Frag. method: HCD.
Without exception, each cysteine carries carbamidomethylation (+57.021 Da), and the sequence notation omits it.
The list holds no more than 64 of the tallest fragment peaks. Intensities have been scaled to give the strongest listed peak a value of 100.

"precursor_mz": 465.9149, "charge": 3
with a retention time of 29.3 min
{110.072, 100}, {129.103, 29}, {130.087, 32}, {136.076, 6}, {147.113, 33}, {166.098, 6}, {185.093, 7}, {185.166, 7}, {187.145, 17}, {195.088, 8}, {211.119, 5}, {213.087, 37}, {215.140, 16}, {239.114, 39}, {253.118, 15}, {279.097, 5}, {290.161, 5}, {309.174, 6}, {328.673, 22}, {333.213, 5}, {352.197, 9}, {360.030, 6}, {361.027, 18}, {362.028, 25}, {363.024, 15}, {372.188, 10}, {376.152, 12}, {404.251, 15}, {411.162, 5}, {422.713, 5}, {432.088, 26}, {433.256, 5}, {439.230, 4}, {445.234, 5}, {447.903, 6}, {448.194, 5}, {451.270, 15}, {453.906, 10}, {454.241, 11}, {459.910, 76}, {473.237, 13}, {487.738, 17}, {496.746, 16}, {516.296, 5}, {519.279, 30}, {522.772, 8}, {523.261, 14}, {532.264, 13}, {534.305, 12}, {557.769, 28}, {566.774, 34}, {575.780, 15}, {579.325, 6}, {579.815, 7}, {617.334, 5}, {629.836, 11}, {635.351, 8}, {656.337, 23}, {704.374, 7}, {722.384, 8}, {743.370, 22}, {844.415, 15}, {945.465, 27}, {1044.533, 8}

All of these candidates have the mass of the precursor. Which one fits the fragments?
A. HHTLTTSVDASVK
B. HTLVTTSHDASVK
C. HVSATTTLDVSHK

Choose B, HTLVTTSHDASVK. Matching the b and y ions to the spectrum gives 10 for A, 22 for B and 2 for C.

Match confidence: 99%
Annotated peaks: 110.072 -> imm(H); 129.103 -> y(1)-H2O; 130.087 -> y(1)-NH3; 147.113 -> y(1); 187.145 -> int. TL-CO; 211.119 -> a(2); 215.140 -> int. TL; 239.114 -> b(2); 328.673 -> y(6)++; 333.213 -> y(3); 352.197 -> b(3); 372.188 -> y(7)++; 404.251 -> y(4); 411.162 -> int. SHDA; 422.713 -> y(8)++; 433.256 -> b(4)-H2O; 439.230 -> b(8)++; 451.270 -> b(4); 459.910 -> parent-H2O+++; 473.237 -> y(9)++; 487.738 -> b(9)-H2O++; 496.746 -> b(9)++; 519.279 -> y(5); 522.772 -> y(10)++; 523.261 -> b(10)-H2O++; 532.264 -> b(10)++; 534.305 -> b(5)-H2O; 566.774 -> b(11)-H2O++; 575.780 -> b(11)++; 629.836 -> y(12)++; 635.351 -> b(6)-H2O; 656.337 -> y(6); 722.384 -> b(7)-H2O; 743.370 -> y(7); 844.415 -> y(8); 945.465 -> y(9); 1044.533 -> y(10)